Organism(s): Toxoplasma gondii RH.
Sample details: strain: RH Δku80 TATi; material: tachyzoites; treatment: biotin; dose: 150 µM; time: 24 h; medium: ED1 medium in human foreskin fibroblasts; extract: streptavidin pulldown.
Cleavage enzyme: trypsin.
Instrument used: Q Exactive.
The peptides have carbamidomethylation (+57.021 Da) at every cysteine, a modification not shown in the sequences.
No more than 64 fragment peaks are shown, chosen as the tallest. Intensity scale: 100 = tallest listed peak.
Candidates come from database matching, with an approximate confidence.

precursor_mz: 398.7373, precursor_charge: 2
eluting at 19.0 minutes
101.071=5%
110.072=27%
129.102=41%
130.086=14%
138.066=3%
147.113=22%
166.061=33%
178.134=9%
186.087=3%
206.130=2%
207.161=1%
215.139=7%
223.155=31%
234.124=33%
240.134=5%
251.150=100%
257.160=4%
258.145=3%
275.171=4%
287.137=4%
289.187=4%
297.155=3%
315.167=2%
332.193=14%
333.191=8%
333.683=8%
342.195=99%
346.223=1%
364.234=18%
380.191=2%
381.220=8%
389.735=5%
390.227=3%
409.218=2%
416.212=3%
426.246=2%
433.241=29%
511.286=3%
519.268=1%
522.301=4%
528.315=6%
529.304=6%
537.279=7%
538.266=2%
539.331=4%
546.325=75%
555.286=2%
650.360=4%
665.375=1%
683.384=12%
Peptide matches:
1. LHLTGQK - high
Modifications: none; Elemental formula: C35H61N11O10; Calculated monoisotopic mass: 795.4603 Da; Share of listed intensity explained: 81%; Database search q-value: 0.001; Protein match: Small ribosomal subunit protein uS17 (BN1205_067990, B9PMU7); Species: Toxoplasma gondii; Stretches of unproven order: none
Explained peaks: 101.071 is Imm-Q; 110.072 is Imm-H; 129.102 is y1-H2O; 130.086 is y1-NH3; 147.113 is y1; 186.087 is int GQ; 215.139 is int LT; 223.155 is a2; 251.150 is b2; 257.160 is y2-H2O; 258.145 is y2-NH3; 275.171 is y2; 287.137 is int TGQ; 315.167 is y3-NH3; 332.193 is y3; 333.191 is y6-H2O++; 333.683 is y6-NH3++; 342.195 is y6++; 346.223 is b3-H2O; 364.234 is b3; 389.735 is p-H2O++; 390.227 is p-NH3++; 409.218 is int HLTG; 416.212 is y4-NH3; 433.241 is y4; 522.301 is b5; 528.315 is y5-H2O; 546.325 is y5; 650.360 is b6; 665.375 is y6-H2O; 683.384 is y6